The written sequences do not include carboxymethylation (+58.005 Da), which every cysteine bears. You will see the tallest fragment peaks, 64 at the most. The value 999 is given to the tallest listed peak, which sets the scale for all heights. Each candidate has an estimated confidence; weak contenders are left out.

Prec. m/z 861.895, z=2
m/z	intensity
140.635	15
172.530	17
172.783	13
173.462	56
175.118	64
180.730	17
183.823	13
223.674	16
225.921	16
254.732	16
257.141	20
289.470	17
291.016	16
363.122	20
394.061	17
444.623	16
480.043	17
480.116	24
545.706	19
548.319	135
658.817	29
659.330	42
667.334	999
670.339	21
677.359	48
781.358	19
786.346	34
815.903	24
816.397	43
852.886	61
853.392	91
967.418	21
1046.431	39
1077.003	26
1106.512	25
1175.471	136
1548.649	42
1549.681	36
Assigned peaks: y1+ (175.118), y4+ (548.319), y5+ (677.359), y7+ (967.418), y10++ (667.334), b8+ (1046.431), b9+ (1175.471), b12+ (1548.649), y8-NH3+ (1106.512), y10-NH3++ (658.817), parent-H2O++ (852.886), parent-NH3++ (853.392), internal PIRCEE (786.346)
Proposed peptide: CIDPIRCEEPYLR - 90%
Formula: C73H115N19O25S2; Monoisotopic mass: 1721.7753 Da; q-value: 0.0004; Residues whose order the peaks leave open: C1-D3, P4-R6, C7-E8, P10-L12

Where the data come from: The sample analysed here came from Sus scrofa. Experimental condition: material: vocal fold; treatment: native (not decellularized). Proteins were cut into peptides with trypsin. The mass spectrometer was Orbitrap Fusion.